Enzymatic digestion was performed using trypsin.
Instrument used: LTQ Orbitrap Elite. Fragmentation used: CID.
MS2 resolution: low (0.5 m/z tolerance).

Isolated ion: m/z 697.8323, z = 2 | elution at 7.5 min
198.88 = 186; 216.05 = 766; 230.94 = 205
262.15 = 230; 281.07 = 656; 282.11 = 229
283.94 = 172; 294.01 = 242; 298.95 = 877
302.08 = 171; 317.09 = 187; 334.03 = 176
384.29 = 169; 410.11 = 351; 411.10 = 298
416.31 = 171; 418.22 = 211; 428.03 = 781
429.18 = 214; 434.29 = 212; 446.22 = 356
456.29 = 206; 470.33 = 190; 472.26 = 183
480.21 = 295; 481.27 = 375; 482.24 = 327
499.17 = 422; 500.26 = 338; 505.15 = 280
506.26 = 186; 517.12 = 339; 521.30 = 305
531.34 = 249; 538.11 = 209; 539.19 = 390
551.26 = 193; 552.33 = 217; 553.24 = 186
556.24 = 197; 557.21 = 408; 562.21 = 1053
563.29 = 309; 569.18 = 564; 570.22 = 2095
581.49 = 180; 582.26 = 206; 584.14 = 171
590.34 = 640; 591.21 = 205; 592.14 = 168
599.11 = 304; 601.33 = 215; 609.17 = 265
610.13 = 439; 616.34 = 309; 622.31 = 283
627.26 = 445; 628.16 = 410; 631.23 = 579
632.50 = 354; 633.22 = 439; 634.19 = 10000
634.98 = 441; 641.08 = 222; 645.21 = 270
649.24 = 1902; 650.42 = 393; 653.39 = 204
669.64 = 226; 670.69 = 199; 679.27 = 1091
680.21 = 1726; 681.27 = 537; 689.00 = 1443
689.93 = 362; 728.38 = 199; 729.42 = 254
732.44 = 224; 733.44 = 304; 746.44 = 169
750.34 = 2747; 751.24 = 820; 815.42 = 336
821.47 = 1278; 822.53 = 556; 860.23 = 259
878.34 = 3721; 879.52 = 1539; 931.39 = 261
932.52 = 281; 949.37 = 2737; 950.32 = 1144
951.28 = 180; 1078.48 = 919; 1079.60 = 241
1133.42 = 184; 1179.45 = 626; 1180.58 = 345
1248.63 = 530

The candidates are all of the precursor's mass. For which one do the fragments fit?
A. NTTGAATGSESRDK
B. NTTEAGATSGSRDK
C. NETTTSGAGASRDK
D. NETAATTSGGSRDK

The answer is B. Match counts for b and y ions: 14 for A, 22 for B, 10 for C and 9 for D.

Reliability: almost certain
Peak annotations: 878.34 is y9 | 750.34 is y7 | 949.37 is y10 | 649.24 is y6 | 879.52 is y9 M+1 | 689.00 is parent-H2O²⁺ | 821.47 is y8 | 950.32 is y10 M+1 | 562.21 is y5 | 1078.48 is y11 | 298.95 is b3-H2O | 751.24 is y7 M+1 | 428.03 is b4-H2O | 216.05 is b2 | 1179.45 is y12 | 631.23 is y6-H2O | 822.53 is y8 M+1 | 627.26 is b7-H2O | 499.17 is b5-H2O | 557.21 is b6-NH3 | 650.42 is y6 M+1 | 446.22 is b4 | 1180.58 is y12 M+1 | 517.12 is b5 | 563.29 is y5 M+1 | 505.15 is y4 | 645.21 is b7 | 931.39 is y10-H2O | 1079.60 is y11 M+1 | 262.15 is y2 | 317.09 is b3 | 1133.42 is b12